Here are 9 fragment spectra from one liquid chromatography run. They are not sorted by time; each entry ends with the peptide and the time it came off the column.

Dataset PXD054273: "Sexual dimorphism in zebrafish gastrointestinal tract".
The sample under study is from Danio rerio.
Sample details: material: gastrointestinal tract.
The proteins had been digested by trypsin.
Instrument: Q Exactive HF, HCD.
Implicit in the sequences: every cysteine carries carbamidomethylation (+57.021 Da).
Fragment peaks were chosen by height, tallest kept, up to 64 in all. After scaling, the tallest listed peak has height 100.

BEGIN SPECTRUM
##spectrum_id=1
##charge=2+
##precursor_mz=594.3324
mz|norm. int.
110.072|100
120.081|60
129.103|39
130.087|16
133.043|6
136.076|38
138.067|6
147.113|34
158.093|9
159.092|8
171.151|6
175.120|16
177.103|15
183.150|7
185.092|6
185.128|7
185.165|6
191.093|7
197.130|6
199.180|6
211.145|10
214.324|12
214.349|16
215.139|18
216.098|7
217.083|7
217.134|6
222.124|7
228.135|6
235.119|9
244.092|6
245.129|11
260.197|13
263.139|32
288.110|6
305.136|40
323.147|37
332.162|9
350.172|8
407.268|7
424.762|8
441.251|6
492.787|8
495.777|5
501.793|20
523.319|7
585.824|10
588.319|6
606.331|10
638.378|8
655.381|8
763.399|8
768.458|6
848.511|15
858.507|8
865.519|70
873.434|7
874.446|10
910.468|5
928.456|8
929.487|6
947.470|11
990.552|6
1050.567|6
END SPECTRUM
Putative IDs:
1) NAHPLFTFLK [firm, 99%]
Annotated peaks: H immonium 110.072 | y(7) 865.519 | F immonium 120.081 | b(3)-H2O 305.136 | y(1)-H2O 129.103 | b(3) 323.147 | y(1) 147.113 | y(8)^2 501.793 | y(1)-NH3 130.087 | y(2) 260.197 | int(PL) 211.145 | parent-NH3^2 585.824 | int(PLFTF) 606.331 | int(HP) 235.119 | a(2) 158.093 | y(5) 655.381 | y(8)-H2O^2 492.787 | int(PL-CO) 183.150 | y(3) 407.268
Eluted at 63.3 min

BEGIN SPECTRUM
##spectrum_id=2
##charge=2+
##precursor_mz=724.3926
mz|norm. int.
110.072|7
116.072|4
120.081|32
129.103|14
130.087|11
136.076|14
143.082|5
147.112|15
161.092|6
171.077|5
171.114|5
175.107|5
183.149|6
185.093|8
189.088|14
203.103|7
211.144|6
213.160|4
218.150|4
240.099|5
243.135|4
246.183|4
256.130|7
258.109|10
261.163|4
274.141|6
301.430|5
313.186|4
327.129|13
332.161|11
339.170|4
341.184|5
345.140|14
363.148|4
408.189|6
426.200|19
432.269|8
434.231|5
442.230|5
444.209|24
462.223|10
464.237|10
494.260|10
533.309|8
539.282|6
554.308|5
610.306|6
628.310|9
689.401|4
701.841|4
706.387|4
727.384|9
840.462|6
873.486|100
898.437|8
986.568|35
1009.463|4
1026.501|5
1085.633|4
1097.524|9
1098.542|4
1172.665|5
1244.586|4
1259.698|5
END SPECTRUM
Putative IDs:
1) STSSVIPSGVTWVK [firm, 99%]
Annotated peaks: y(8) 873.486 | y(9) 986.568 | b(5)-H2O 444.209 | y(1) 147.112 | b(2) 189.088 | b(4)-H2O 345.140 | y(1)-H2O 129.103 | y(1)-NH3 130.087 | b(3)-H2O 258.109 | b(5) 462.223 | int(PSGVTW) 628.310 | int(PS) 185.093 | y(4) 533.309 | int(SSV-H2O) 256.130 | int(IP-CO) 183.149 | int(IP) 211.144 | int(SSV) 274.141 | a(2) 161.092 | y(12) 1259.698 | b(2)-H2O 171.077 | int(PSGV) 341.184 | y(11) 1172.665 | int(PSGVT) 442.230 | int(VI) 213.160 | y(10) 1085.633 | y(6) 689.401 | y(2) 246.183 | b(4) 363.148
Eluted at 60.1 min

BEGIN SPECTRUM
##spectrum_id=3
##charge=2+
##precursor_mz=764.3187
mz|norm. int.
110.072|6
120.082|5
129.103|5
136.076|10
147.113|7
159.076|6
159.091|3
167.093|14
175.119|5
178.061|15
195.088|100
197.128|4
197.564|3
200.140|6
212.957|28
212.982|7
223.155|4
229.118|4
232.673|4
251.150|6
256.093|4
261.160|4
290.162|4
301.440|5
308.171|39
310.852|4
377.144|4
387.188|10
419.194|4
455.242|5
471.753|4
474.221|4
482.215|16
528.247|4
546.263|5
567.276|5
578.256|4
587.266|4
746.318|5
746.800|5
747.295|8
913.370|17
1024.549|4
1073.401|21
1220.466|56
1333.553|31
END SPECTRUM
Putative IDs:
1) GHIFCGCVDCFR [firm, 99%]
Annotated peaks: b(2) 195.088 | y(9) 1220.466 | b(3) 308.171 | y(10) 1333.553 | y(8) 1073.401 | y(7) 913.370 | y(3) 482.215 | a(2) 167.093 | int(HI) 251.150 | H immonium 110.072 | F immonium 120.082 | y(1) 175.119 | b(4) 455.242 | b(3)-H2O 290.162 | int(IF) 261.160 | int(HI-CO) 223.155
Eluted at 44.2 min

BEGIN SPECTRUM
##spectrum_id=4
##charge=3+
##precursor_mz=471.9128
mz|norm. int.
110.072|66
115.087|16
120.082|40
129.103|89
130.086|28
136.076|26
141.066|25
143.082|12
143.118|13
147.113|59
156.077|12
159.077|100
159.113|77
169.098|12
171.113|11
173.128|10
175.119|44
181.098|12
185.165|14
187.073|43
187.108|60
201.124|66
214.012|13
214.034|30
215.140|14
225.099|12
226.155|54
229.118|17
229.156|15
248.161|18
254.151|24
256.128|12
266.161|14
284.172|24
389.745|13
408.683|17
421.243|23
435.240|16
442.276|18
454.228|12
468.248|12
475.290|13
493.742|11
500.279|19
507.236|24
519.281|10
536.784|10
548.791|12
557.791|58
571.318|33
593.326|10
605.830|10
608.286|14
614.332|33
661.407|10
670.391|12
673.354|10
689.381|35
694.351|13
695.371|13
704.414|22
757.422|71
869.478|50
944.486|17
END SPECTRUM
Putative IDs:
1) DAIDASHGLLHHK [firm, 99%]
Annotated peaks: a(2) 159.077 | y(1)-H2O 129.103 | H immonium 110.072 | y(1) 147.113 | y(10)^2 557.791 | b(2) 187.073 | y(11)^2 614.332 | y(1)-NH3 130.086 | y(2) 284.172 | y(7)^2 421.243 | y(6) 704.414 | y(9)^2 500.279 | y(2)-H2O 266.161 | y(10)-H2O^2 548.791
Eluted at 16.2 min

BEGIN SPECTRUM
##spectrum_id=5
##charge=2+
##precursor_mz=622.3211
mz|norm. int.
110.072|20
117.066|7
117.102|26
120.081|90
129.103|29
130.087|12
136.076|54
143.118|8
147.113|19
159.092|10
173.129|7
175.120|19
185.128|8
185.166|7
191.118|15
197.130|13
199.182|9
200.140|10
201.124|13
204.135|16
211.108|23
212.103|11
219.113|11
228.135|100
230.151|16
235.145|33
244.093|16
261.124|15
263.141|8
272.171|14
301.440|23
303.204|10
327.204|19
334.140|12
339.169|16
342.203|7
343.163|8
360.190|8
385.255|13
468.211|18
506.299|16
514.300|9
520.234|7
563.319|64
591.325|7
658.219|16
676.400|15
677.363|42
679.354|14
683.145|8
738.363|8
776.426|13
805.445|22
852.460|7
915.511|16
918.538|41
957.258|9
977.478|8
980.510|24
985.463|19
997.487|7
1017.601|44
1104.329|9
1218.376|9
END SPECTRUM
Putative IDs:
1) [Gln->pyro-Glu]-QINEVYEIPR [firm, 99%]
Annotated peaks: Y immonium 136.076 | y(5) 677.363 | y(1) 175.120 | b(4) 468.211 | b(3) 339.169 | y(2) 272.171 | y(3) 385.255 | a(2) 197.130 | y(6) 776.426 | y(4) 514.300
Eluted at 65.8 min

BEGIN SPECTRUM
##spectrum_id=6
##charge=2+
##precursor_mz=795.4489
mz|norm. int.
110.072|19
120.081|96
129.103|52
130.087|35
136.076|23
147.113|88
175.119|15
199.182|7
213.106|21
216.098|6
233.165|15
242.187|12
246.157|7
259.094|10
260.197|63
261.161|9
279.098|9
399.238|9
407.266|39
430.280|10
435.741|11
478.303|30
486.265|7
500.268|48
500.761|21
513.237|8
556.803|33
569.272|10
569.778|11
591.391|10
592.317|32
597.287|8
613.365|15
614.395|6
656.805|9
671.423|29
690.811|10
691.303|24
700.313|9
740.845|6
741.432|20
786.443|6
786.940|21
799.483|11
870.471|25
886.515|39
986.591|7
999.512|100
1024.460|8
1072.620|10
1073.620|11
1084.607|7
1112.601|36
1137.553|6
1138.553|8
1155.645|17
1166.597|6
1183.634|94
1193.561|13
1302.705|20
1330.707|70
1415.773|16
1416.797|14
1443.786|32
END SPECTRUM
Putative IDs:
1) RIETLQEEIAFLK [firm, 99%]
Annotated peaks: b(8) 999.512 | F immonium 120.081 | b(10) 1183.634 | y(1) 147.113 | b(11) 1330.707 | y(2) 260.197 | y(1)-H2O 129.103 | y(3) 407.266 | b(9) 1112.601 | y(1)-NH3 130.087 | b(9)^2 556.803 | b(12) 1443.786 | b(10)^2 592.317 | y(4) 478.303 | b(7) 870.471 | parent-NH3^2 786.940 | y(11)-H2O 1302.705 | b(6) 741.432 | a(10) 1155.645 | y(12)-H2O 1415.773 | int(FL-CO) 233.165 | b(5) 613.365 | y(2)-H2O 242.187 | b(7)^2 435.741 | y(9)-H2O isotope 1073.620 | y(5) 591.391 | y(9)-H2O 1072.620 | int(EE) 259.094 | b(3) 399.238 | int(FL) 261.161 | a(9) 1084.607 | b(10)-NH3 1166.597 | parent-H2O^2 786.443
Eluted at 71.0 min

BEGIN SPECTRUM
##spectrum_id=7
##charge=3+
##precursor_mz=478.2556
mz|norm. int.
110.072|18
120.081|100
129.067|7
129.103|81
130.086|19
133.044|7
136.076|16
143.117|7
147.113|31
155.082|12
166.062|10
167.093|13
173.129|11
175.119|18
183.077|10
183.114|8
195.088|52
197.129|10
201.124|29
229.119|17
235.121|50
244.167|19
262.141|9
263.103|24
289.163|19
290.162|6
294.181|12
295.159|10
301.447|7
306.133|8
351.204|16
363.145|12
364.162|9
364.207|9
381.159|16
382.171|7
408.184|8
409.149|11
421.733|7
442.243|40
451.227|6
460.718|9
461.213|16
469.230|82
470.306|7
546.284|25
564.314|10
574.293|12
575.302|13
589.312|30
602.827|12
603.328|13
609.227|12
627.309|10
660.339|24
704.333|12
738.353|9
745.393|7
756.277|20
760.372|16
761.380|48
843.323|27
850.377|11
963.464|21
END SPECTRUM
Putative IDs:
1) LDIKLDTEDKDK [firm, 99%]
Annotated peaks: y(1)-H2O 129.103 | y(1) 147.113 | a(2) 201.124 | y(9)^2 546.284 | y(11)^2 660.339 | y(8) 963.464 | y(1)-NH3 130.086 | b(2) 229.119 | y(10)^2 isotope 603.328 | y(10)^2 602.827 | y(7) 850.377 | y(2) 262.141
Eluted at 20.8 min

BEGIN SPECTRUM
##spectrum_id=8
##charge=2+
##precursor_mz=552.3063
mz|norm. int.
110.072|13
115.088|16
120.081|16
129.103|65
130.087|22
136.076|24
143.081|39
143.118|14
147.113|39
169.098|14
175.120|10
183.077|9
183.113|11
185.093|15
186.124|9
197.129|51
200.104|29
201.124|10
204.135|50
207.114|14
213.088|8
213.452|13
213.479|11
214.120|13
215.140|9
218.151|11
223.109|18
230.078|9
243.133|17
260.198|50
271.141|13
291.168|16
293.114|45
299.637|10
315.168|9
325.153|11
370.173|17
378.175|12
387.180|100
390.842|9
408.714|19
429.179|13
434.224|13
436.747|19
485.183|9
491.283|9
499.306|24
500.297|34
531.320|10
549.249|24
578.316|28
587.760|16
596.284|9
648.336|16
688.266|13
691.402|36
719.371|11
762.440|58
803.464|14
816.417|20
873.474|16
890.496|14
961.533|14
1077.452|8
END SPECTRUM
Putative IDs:
1) AAAQALSSIGSK [firm, 98%]
Annotated peaks: y(1)-H2O 129.103 | y(8) 762.440 | y(1) 147.113 | b(2) 143.081 | y(7) 691.402 | y(6) 578.316 | y(1)-NH3 130.087 | y(9)-H2O^2 436.747 | y(9)-NH3 873.474 | a(2) 115.088 | y(3) 291.168 | y(10) 961.533 | y(9) 890.496 | int(AAQ) 271.141 | b(3) 214.120 | b(4)-NH3 325.153 | y(5) 491.283 | a(3) 186.124
Eluted at 19.6 min

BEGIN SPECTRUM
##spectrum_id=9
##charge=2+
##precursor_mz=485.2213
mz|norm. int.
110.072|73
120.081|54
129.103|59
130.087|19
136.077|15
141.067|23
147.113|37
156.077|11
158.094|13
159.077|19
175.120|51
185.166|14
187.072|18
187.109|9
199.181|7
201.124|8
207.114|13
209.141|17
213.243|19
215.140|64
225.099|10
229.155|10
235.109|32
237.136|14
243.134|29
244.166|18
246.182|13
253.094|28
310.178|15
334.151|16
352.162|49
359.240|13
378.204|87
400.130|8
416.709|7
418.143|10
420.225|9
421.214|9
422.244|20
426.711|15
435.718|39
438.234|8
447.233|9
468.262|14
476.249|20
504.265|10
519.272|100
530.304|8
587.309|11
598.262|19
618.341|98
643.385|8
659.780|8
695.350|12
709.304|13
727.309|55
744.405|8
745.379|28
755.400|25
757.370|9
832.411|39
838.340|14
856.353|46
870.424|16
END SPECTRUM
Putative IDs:
1) LEECQYK [firm, 99%]
Annotated peaks: a(2) 215.140 | y(1)-H2O 129.103 | y(5) 727.309 | y(6) 856.353 | y(1) 147.113 | b(2) 243.134 | y(1)-NH3 130.087 | y(4) 598.262 | Y immonium 136.077 | y(2) 310.178 | y(6)-H2O 838.340 | y(5)-H2O 709.304 | int(ECQ) 418.143 | y(3)-H2O 420.225 | int(ECQ-H2O) 400.130 | y(3) 438.234
Eluted at 10.3 min